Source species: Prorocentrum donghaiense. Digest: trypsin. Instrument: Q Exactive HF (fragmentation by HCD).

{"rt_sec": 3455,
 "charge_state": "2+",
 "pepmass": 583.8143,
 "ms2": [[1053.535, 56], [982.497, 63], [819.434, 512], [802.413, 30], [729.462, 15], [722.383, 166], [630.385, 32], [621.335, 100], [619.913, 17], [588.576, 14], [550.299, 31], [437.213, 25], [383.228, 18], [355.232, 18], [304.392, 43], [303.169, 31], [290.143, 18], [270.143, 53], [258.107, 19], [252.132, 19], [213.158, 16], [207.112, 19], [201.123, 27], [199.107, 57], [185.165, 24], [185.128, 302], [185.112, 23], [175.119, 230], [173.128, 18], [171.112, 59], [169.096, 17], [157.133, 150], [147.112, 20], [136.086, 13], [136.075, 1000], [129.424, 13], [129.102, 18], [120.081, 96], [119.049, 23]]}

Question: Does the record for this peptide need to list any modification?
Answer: None to report.

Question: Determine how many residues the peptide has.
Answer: The peptide is 10 residues long.

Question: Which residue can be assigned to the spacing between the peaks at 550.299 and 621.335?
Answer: The two peaks differ by 71.036; this matches alanine (A), residue mass 71.037.

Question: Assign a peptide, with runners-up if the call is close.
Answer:
1. IAYPTALFDR (99%)

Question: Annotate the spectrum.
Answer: 120.081 is Imm-F | 136.075 is Imm-Y | 157.133 is a2 | 171.112 is int. PT-CO | 175.119 is y1 | 185.128 is b2 | 199.107 is int. PT | 252.132 is int. PTA-H2O | 270.143 is int. PTA | 290.143 is y2 | 383.228 is int. PTAL | 437.213 is y3 | 550.299 is y4 | 621.335 is y5 | 722.383 is y6 | 802.413 is y7-NH3 | 819.434 is y7 | 982.497 is y8 | 1053.535 is y9

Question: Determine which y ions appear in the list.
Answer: y1, y2, y3, y4, y5, y6, y7, y8 and y9.